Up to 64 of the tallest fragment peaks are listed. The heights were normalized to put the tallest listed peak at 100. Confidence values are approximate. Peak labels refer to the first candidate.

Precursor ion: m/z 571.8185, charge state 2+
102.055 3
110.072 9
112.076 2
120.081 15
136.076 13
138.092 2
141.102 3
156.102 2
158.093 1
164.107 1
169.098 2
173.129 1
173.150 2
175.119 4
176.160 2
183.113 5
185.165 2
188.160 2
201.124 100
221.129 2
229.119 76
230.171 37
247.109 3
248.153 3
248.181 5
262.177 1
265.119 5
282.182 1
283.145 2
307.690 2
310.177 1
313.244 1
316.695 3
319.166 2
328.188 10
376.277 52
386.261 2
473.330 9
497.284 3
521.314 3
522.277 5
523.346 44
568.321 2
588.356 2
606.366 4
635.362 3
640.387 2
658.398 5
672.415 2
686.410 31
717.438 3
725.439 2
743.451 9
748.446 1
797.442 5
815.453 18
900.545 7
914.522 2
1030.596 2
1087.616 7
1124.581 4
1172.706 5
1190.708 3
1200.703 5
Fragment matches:
  376.277 y1
  523.346 y2
  686.410 y3
  815.453 y4
  914.522 y5
  229.119 b2
  328.188 b3
  797.442 y4-18
  310.177 b3-18
  201.124 a2
  102.055 E immonium
  120.081 F immonium
  136.076 Y immonium
  230.171 tag ion
Peptide: DLVEYFK[TMT6plex] [secure]
Calculated monoisotopic mass: 1141.6222 Da | Share of listed intensity explained: 72% | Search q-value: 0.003 | Species: Homo sapiens | Neutral mass: 1141.622 Da | Residues whose order the peaks leave open: D1-L2

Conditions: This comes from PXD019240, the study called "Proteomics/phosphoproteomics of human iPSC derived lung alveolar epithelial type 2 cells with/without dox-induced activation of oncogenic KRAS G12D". Biological source: Homo sapiens. Experimental condition: strain: iPSC line with NKX2-1 GFP and SFTPC tdTomato reporters; material: iPSC-derived alveolar epithelial type 2 cells; genotype: doxycycline-inducible KRAS G12D in AAVS1; extract: whole proteome; tmt mix: doxycycline vs vehicle. The protease used was trypsin. Which instrument? Q Exactive HF-X. These are deconvoluted peaks, so an ion of higher charge, the precursor included, can appear at its 1+ m/z.